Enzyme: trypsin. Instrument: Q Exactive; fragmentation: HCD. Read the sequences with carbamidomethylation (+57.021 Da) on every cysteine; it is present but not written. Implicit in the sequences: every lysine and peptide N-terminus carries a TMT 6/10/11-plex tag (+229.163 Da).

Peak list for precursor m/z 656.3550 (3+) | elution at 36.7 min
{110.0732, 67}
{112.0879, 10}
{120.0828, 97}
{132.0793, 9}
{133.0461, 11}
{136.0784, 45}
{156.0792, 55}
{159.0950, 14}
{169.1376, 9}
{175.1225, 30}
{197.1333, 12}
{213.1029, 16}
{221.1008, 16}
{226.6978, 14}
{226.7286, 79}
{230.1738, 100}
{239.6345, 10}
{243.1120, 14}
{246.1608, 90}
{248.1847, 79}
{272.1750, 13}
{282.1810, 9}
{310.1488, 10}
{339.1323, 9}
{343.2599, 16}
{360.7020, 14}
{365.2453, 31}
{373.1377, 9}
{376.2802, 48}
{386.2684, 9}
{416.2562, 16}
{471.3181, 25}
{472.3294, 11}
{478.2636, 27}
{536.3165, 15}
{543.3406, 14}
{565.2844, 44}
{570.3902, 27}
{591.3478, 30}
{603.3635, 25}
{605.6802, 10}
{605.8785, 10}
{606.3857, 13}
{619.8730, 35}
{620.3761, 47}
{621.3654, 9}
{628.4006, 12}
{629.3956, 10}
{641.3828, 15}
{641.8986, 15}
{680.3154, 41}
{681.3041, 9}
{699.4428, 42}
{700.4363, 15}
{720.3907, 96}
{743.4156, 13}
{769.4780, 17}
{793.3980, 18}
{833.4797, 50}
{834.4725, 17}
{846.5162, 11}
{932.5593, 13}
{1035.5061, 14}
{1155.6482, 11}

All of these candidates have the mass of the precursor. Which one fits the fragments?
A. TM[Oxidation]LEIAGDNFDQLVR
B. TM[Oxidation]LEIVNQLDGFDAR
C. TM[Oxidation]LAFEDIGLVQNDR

B, sequence TM[Oxidation]LEIVNQLDGFDAR.

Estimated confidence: high
Annotation: 112.0879 (immonium R-NH3), 120.0828 (immonium F), 175.1225 (y1), 230.1738 (intact tag), 246.1608 (y2), 478.2636 (b2), 565.2844 (y5), 591.3478 (b3), 680.3154 (y6), 720.3907 (b4), 769.4780 (b5-CH4SO), 793.3980 (y7), 833.4797 (b5), 834.4725 (b5 M+1), 932.5593 (b6), 1035.5061 (y9)